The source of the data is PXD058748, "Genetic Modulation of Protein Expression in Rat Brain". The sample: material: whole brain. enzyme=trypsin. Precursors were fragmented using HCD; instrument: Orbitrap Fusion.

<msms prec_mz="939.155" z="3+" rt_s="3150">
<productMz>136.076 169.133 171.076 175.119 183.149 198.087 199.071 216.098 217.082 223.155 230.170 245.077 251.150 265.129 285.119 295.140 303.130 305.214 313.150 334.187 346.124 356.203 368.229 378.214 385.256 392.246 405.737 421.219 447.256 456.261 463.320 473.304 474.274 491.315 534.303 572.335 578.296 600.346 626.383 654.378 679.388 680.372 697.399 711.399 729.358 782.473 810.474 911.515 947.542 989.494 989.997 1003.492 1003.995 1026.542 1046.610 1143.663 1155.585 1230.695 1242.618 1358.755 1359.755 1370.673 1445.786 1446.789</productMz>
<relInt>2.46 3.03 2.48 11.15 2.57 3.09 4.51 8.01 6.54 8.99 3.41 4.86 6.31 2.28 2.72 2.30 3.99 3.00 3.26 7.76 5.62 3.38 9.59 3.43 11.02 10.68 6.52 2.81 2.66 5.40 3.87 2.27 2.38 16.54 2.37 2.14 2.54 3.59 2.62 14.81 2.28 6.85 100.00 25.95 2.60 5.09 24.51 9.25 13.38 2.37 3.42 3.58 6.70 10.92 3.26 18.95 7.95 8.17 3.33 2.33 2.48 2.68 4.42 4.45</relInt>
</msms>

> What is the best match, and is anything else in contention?
[TMTpro]-SVYGVTDESQSQSPVHIPSQPIR
Probability: 99%

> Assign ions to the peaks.
136.076 -> immonium Y; 175.119 -> y1; 198.087 -> int SQ-H2O; 199.071 -> int TD-H2O; 216.098 -> int SQ; 217.082 -> int TD; 223.155 -> int HI-CO; 245.077 -> int DE; 251.150 -> int HI; 285.119 -> int SQS-H2O; 295.140 -> int QSP-H2O; 303.130 -> int SQS; 305.214 -> cleaved tag; 313.150 -> int QSP; 334.187 -> int PVH; 346.124 -> int TDE; 368.229 -> y3-NH3; 385.256 -> y3; 392.246 -> b1; 421.219 -> int SPVH; 463.320 -> a2; 473.304 -> b2-H2O; 474.274 -> y8²⁺; 491.315 -> b2; 572.335 -> y10²⁺; 600.346 -> y5; 626.383 -> a3; 654.378 -> b3; 679.388 -> y6-H2O; 680.372 -> y6-NH3; 697.399 -> y6; 711.399 -> b4; 782.473 -> a5; 810.474 -> b5; 911.515 -> b6; 947.542 -> y8; 1003.492 -> b16²⁺; 1003.995 -> b16²⁺ M+1; 1026.542 -> b7; 1046.610 -> y9; 1143.663 -> y10; 1155.585 -> b8; 1230.695 -> y11; 1242.618 -> b9; 1358.755 -> y12; 1359.755 -> y12 M+1; 1370.673 -> b10; 1445.786 -> y13; 1446.789 -> y13 M+1